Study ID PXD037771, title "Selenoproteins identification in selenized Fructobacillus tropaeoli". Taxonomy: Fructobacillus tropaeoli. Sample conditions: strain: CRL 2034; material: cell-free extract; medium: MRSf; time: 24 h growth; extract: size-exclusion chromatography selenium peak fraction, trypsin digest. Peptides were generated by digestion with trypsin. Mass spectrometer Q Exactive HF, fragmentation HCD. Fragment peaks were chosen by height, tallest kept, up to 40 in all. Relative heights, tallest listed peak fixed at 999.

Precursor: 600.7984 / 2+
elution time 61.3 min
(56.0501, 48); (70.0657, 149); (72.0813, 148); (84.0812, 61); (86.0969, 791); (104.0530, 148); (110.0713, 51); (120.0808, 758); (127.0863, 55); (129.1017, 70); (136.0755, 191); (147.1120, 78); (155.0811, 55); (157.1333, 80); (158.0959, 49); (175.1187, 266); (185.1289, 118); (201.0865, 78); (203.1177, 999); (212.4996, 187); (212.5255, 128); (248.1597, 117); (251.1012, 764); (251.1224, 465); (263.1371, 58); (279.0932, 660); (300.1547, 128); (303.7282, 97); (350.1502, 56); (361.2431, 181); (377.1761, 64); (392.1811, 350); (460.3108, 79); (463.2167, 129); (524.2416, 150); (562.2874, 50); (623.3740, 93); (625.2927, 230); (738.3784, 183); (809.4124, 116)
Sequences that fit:
1. DYLALTFSDR [0.99]
PTMs: none; Calculated mass: 1199.5823 Da; Bonds covered: 7 of 9; Measured neutral mass: 1199.582 Da; Order not shown by the fragments: D1-Y2, S8-D9
Assigned peaks: immonium L/I (86.0969) | immonium F (120.0808) | immonium Y (136.0755) | int(LA-28) (157.1333) | y1 (175.1187) | int(LA) (185.1289) | a2 (251.1012) | b2 (279.0932) | y3 (377.1761) | b3 (392.1811) | b4 (463.2167) | y4 (524.2416) | y5 (625.2927) | y6 (738.3784) | y7 (809.4124)
Probably co-isolated: FMAEVYVLTK (2+, m/z 600.82): y1 (147.1120) | y2 (248.1597) | b3 (350.1502) | y3 (361.2431) | y4 (460.3108) | y5 (623.3740)